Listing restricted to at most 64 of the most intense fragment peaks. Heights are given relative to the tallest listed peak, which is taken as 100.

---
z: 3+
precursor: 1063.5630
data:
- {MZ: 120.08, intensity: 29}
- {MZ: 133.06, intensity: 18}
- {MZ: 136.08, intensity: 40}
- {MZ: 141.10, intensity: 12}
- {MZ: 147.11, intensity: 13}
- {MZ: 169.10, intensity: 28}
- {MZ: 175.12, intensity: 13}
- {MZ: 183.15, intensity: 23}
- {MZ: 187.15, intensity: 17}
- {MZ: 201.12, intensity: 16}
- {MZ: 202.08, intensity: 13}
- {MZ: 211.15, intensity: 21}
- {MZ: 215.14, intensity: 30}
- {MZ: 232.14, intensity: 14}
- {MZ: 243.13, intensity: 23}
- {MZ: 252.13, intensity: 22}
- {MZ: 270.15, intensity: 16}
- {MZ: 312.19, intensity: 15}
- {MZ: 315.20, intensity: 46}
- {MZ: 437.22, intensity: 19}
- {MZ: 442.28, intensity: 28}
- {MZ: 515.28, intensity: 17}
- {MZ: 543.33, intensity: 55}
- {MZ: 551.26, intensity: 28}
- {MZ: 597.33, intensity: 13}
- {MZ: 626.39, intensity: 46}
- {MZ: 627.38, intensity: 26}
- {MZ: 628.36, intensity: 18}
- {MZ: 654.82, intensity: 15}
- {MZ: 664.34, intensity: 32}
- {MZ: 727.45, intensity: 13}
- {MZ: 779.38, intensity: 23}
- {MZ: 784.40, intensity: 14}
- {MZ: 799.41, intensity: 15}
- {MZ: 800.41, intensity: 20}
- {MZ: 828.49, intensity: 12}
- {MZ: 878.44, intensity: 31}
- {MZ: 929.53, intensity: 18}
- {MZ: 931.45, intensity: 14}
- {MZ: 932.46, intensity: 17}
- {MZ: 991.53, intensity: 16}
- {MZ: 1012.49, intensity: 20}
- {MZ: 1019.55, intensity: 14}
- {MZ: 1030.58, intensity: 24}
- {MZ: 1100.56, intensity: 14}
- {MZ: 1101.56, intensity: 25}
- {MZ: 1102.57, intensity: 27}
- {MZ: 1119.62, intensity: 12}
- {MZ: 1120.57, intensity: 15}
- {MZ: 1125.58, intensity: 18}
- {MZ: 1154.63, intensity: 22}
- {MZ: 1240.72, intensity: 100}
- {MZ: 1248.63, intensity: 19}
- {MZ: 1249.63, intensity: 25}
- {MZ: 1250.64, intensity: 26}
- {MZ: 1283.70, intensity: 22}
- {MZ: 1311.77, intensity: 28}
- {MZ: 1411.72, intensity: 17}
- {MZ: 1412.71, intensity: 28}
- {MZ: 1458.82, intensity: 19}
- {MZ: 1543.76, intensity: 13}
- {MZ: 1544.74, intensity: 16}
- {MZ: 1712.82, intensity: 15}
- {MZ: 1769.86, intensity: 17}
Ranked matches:
  IIGFHGSAGGN(+0.98)LNSLGAYFAPLTTTTPLTPAK - 70%
  something else - 30%
Precursor neutral mass: 3187.667 Da
Ions assigned: 147.11 is y1 | 315.20 is y3 | 626.39 is y6 | 727.45 is y7 | 828.49 is y8 | 929.53 is y9 | 1030.58 is y10 | 1240.72 is y12 | 1311.77 is y13 | 1458.82 is y14 | 1012.49 is b11 | 1125.58 is b12 | 784.40 is b17(2+) | 201.12 is y2-NH3 | 654.82 is b14-H2O(2+) | 1712.82 is b18-H2O | 252.13 is internal TPA-H2O | 270.15 is internal TPA | 312.19 is internal PLT | 120.08 is imm(F) | 136.08 is imm(Y)

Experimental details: This sample is of Arabidopsis thaliana origin. Sample conditions: strain: Col-0; genotype: wild type; material: seedlings (cotyledons); treatment: lincomycin; time: 6 days after sowing; extract: soluble protein fraction. enzyme=trypsin. Instrument | Q Exactive.